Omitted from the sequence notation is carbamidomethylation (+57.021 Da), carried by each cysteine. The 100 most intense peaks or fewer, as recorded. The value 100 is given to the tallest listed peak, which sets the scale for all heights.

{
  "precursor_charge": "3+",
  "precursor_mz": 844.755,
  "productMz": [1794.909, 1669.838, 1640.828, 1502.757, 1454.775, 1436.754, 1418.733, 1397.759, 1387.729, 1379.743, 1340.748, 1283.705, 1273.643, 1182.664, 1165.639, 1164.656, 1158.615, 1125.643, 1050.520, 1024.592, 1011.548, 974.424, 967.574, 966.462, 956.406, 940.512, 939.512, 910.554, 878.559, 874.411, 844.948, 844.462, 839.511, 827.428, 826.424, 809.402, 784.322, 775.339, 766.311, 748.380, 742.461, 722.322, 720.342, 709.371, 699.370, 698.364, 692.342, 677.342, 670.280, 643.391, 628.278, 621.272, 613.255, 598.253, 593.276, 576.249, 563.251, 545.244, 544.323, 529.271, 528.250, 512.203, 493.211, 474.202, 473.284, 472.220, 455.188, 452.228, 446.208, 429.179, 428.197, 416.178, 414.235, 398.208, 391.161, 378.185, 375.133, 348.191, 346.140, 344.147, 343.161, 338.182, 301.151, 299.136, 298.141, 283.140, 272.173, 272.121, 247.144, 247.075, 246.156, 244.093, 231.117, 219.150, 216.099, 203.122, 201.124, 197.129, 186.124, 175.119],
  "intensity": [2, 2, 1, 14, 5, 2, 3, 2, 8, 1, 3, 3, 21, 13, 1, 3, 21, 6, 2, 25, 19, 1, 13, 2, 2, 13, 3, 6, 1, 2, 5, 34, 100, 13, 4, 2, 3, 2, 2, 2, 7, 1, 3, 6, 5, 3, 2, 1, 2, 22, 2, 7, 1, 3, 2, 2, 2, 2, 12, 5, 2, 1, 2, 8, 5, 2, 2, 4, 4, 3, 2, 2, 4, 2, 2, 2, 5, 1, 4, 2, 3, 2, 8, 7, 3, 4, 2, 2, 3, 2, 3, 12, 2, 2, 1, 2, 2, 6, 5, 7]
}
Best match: GADMVFVTAGEGGGTGTGGAPVVANIAR (confidence 0.99)
PTMs: none; Molecular formula: C107H174N32O37S; Matched intensity: 53%; Bond coverage: 22 of 27; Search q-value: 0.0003; Source protein: Cell division protein FtsZ (ftsZ, A0ABY3Z883); Organism: Streptomyces rimosus
Fragment assignments: 839.511 y8, 1024.592 y11, 643.391 y6, 967.574 y10, 1182.664 y13, 244.093 b3, 544.323 y5, 474.202 b5, 175.119 y1, 742.461 y7, 621.272 b6, 1125.643 y12, 910.554 y9, 197.129 int PV, 375.133 b4, 1454.775 y17, 473.284 y4, 446.208 a5, 283.140 int GGAP, 720.342 b7, 247.144 int VF, 1340.748 y15, 1283.705 y14, 246.156 y2, 1164.656 y13-H2O, 493.211 int DMVF, 692.342 a7, 593.276 a6, 378.185 int MVF, 219.150 int VF-CO, 874.411 b9-H2O, 231.117 int MV, 247.075 int DM, 1794.909 y21-H2O, 203.122 int MV-CO, 1397.759 y16, 201.124 int VT, 1436.754 y17-H2O, 1640.828 y19, 1379.743 y16-H2O, 216.099 a3, 348.191 int FVT, 1165.639 y13-NH3

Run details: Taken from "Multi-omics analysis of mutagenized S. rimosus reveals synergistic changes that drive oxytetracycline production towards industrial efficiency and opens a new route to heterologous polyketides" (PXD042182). Organism: Streptomyces rimosus subsp. rimosus. Experimental condition: material: cells. The proteins underwent trypsin digestion. Spectra from Q Exactive HF. Peaks come from MaxQuant's processed lists, in which most multiply charged fragments are given as 1+.